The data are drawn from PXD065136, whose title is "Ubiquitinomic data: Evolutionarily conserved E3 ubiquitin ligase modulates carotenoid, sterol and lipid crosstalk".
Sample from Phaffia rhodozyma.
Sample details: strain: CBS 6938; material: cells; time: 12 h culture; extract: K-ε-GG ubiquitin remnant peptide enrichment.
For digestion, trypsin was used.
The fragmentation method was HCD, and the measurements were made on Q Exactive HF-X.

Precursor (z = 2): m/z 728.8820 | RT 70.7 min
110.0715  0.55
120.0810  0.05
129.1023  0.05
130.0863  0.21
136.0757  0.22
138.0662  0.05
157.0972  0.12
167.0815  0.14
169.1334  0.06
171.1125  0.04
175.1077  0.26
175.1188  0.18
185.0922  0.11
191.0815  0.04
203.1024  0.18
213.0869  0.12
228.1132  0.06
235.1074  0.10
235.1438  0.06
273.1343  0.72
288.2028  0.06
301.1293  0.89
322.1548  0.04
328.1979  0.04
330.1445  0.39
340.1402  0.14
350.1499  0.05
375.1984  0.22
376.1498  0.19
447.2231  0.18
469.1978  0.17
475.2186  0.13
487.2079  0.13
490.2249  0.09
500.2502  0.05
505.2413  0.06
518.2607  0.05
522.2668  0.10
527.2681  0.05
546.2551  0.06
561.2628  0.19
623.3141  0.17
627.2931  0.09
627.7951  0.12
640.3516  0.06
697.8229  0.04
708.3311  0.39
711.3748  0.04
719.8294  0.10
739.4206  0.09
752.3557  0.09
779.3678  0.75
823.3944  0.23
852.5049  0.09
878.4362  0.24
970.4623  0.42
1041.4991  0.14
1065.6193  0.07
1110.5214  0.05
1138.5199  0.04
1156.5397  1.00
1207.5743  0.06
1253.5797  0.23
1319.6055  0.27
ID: DFEGGVLVITHNR, probability 90%
Elemental formula: C64H101N19O20
Precursor error: +1.7 ppm
Intensity explained: 11%
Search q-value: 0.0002
Protein's organism: Phaffia rhodozyma
Residues the ladder does not order: D1-E3, G4-V6, T10-N12
Interpreted peaks:
- imm H, 110.0715
- y(1), 175.1188
- a(2), 235.1074
- y(7), 852.5049
- y(6), 739.4206
- y(10), 1065.6193
- y(5), 640.3516
- y(4), 527.2681
- imm F, 120.0810
Probable co-eluting peptide: HYWFAETPYSR [z=2] - b(2) 301.1293, b(3) 487.2079, y(4) 522.2668, y(5) 623.3141, y(6) 752.3557, y(7) 823.3944, y(8) 970.4623, y(9) 1156.5397, y(10) 1319.6055